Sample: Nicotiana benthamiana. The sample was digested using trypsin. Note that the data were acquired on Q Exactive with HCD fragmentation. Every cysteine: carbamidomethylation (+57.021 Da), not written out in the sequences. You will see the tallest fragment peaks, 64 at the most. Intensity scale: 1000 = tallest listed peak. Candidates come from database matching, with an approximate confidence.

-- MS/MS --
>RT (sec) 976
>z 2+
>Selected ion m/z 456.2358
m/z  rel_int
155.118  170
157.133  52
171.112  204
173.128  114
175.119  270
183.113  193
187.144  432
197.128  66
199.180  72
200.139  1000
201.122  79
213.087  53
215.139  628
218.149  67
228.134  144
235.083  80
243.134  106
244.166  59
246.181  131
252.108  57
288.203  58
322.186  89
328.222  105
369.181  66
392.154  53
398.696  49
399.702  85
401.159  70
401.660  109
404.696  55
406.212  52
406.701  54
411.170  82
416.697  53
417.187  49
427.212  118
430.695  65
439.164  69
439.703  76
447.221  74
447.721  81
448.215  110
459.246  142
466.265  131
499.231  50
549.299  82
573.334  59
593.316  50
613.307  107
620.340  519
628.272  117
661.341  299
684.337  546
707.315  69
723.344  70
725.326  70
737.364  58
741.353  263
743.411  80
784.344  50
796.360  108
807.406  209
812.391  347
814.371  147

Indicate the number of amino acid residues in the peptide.
8 amino acid residues.

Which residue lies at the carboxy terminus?
Lysine [K].

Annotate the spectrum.
y2 246.181, y4 466.265, y5 613.307, y6 684.337, b2 228.134, y5-64 549.299, y6-64 620.340, a2 200.139, parent-17^2 447.721, internal AM[Oxidation]GY 439.164

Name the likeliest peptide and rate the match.
NIAM[Oxidation]GYVK
Conf.: near certain

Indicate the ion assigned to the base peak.
Identity of m/z 200.139: a2 - the first 2 residues (NI), charge 1+, minus CO.

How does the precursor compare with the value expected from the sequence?
Since the calculated m/z is 456.2364, the error works out to -1.3 ppm.